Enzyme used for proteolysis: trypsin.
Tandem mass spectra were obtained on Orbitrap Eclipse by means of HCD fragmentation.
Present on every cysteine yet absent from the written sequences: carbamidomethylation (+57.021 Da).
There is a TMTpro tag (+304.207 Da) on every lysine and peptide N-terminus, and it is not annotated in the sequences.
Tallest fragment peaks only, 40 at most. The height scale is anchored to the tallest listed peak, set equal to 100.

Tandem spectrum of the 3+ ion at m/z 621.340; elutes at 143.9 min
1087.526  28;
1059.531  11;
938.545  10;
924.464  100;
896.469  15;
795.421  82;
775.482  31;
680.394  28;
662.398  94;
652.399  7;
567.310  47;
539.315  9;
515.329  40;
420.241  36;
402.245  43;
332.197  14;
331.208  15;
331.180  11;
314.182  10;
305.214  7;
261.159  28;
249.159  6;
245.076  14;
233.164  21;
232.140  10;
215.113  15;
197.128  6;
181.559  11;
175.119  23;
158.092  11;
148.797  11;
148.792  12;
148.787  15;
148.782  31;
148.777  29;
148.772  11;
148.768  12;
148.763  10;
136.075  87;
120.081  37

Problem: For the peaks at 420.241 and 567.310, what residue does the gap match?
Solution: The gap amounts to 147.069; the matching residue is phenylalanine (F) at residue mass 147.068.

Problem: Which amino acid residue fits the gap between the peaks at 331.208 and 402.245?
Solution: Gap: 71.037 | Match: alanine (A) | Residue mass: 71.037

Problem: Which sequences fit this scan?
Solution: DFLDEYIFLAVGR (almost certain, 99%)

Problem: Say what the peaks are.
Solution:
120.081  immonium F
136.075  immonium Y
158.092  y1-NH3
175.119  y1
215.113  y2-NH3
232.140  y2
233.164  internal-FL-CO
245.076  internal-DE
261.159  internal-FL
305.214  cleaved tag
314.182  y3-NH3
331.208  y3
332.197  internal-FLA
402.245  y4
420.241  b1
515.329  y5
539.315  a2
567.310  b2
652.399  a3
662.398  y6
680.394  b3
775.482  y7
795.421  b4
896.469  a5
924.464  b5
938.545  y8
1059.531  a6
1087.526  b6